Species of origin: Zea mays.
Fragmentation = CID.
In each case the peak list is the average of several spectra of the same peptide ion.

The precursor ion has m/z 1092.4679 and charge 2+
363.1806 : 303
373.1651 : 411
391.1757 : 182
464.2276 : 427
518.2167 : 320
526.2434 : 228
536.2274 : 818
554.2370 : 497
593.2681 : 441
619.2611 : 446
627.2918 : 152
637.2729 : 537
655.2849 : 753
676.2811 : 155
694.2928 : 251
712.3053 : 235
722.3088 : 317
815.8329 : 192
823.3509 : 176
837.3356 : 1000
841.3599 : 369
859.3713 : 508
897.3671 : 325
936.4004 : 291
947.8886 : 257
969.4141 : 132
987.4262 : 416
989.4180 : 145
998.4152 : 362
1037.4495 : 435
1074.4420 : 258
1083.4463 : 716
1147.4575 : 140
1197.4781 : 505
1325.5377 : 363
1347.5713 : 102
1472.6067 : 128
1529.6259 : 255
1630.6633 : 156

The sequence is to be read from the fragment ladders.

The 2+ precursor ion, m/z 1092.4679, has neutral mass 2182.921 Da.

y series, read from the C-terminus, starting from water plus a proton (19.018):
y? 363.1806: +344.1628 = a gap, left open
y? 464.2276: +101.0470 = T
y? 593.2681: +129.0405 = E
y? 722.3088: +129.0407 = E
y? 837.3356: +115.0268 = D
y? 936.4004: +99.0648 = V
y? 1037.4495: +101.0491 = T
y? 1197.4781: +160.0286 = a gap that may be C + G (this step gives no order)
y? 1325.5377: +128.0596 = Q
y? 1472.6067: +147.0690 = F
y? 1529.6259: +57.0192 = G
y? 1630.6633: +101.0374 = T
Last y ion to MH+: 553.27 = a gap, left open

Beginning at a proton (1.007), read the b ions from the N-terminus:
b? 391.1757: +390.1684 = a gap, left open
b? 554.2370: +163.0613 = Y
b? 655.2849: +101.0479 = T
b? 712.3053: +57.0204 = G
b? 859.3713: +147.0660 = F
b? 987.4262: +128.0549 = Q
b? 1147.4575: +160.0313 = a gap that may be C + G (this step gives no order)
b? 1347.5713: +200.1138 = a gap that may be L/I + S, or T + V (this step gives no order)

The steps fix <gap 390.1684>YTGFQ<gap 160.0313>TVDEET<gap 344.1628>, where a mass stands for residues that they leave open.

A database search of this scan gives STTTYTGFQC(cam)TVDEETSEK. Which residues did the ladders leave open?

390.1684: STTT, 390.175 by calculation
160.0313: C(cam), 160.031 by calculation
344.1628: SEK, 344.170 by calculation
Whole peptide: calculated 2182.921 Da, measured 2182.921.

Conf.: 99%
Assigned peaks: 363.1806: y3 | 373.1651: b4-18 | 391.1757: b4 | 464.2276: y4 | 526.2434: a5 | 536.2274: b5-18 | 554.2370: b5 | 593.2681: y5 | 627.2918: a6 | 637.2729: b6-18 | 655.2849: b6 | 694.2928: b7-18 | 712.3053: b7 | 722.3088: y6 | 815.8329: y14(2+) | 837.3356: y7 | 841.3599: b8-18 | 859.3713: b8 | 897.3671: y15(2+) | 936.4004: y8 | 947.8886: y16(2+) | 969.4141: b9-18 | 987.4262: b9 | 989.4180: y17-18(2+) | 998.4152: y17(2+) | 1037.4495: y9 | 1083.4463: precursor-18(2+) | 1147.4575: b10 | 1197.4781: y10 | 1325.5377: y11 | 1347.5713: b12 | 1472.6067: y12 | 1529.6259: y13 | 1630.6633: y14